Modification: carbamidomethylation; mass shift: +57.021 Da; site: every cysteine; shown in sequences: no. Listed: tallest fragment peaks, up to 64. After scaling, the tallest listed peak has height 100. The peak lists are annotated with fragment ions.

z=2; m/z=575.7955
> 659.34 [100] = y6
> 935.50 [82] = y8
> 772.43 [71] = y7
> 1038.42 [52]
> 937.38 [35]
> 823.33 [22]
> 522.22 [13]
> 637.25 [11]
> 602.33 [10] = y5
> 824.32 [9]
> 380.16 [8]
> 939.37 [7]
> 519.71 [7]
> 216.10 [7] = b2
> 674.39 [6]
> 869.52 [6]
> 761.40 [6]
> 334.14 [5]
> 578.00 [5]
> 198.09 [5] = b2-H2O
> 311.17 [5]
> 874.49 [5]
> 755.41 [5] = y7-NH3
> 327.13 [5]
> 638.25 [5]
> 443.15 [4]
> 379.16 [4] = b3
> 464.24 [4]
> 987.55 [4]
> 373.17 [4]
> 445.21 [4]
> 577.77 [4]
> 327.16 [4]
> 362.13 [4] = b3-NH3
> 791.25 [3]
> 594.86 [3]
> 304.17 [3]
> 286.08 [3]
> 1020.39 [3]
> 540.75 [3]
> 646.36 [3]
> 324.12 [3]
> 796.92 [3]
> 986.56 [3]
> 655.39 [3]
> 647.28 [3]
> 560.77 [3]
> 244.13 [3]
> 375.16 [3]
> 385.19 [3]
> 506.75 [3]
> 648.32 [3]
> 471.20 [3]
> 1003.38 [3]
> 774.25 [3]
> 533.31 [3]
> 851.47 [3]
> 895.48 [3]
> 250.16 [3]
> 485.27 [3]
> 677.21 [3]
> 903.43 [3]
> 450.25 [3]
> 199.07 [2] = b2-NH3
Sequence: SQYLGNIAER
Match confidence: 55%
Precursor neutral mass: 1149.576 Da

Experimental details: The sample was obtained from Mus musculus. Peptides were produced with trypsin as the protease. Measured on timsTOF Pro. Fragments with a clear isotope pattern were recalculated as singly charged ions.